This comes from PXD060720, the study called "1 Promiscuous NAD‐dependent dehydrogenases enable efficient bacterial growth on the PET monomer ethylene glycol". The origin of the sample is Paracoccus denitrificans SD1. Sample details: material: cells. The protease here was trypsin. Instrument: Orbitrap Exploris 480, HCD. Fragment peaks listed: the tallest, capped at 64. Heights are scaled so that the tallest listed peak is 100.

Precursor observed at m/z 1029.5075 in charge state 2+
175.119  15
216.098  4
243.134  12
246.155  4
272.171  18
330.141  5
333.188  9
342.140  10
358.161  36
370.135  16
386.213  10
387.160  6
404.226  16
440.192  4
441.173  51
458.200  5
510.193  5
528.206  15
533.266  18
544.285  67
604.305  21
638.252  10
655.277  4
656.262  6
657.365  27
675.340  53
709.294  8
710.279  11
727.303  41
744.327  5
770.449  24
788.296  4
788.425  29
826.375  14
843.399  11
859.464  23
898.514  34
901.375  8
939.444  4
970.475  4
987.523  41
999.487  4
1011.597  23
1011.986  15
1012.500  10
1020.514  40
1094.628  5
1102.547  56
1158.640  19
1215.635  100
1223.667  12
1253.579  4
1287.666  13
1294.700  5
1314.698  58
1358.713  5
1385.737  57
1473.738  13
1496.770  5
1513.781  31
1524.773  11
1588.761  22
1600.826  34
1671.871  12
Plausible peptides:
  QSGNASQAVLDQAIAAEASAR: 90%
Chemical formula: C83H140N28O33
Error: -6.5 ppm
Matched intensity: 66%
Backbone bonds with an ion: 18 of 20
Protein: Transcriptional regulator, Fis family (Pden_3888, A1B8W0)
Protein positions: 151-171
Species: Paracoccus denitrificans
Observed mass: 2057.000 Da
Order not shown by the fragments: Q1-S2, G3-N4
Peak assignments:
m/z 175.119: y(1)
m/z 246.155: y(2)
m/z 333.188: y(3)
m/z 404.226: y(4)
m/z 533.266: y(5)
m/z 604.305: y(6)
m/z 675.340: y(7)
m/z 788.425: y(8)
m/z 859.464: y(9)
m/z 987.523: y(10)
m/z 1102.547: y(11)
m/z 1215.635: y(12)
m/z 1314.698: y(13)
m/z 1385.737: y(14)
m/z 1513.781: y(15)
m/z 1600.826: y(16)
m/z 1671.871: y(17)
m/z 216.098: b(2)
m/z 387.160: b(4)
m/z 458.200: b(5)
m/z 744.327: b(8)
m/z 843.399: b(9)
m/z 386.213: y(4)-18
m/z 1496.770: y(15)-17
m/z 370.135: b(4)-17
m/z 440.192: b(5)-18
m/z 441.173: b(5)-17
m/z 528.206: b(6)-17
m/z 655.277: b(7)-18
m/z 656.262: b(7)-17
m/z 727.303: b(8)-17
m/z 826.375: b(9)-17
m/z 939.444: b(10)-17
m/z 1253.579: b(13)-17
m/z 1020.514: p-18^2
m/z 330.141: int(SGNA)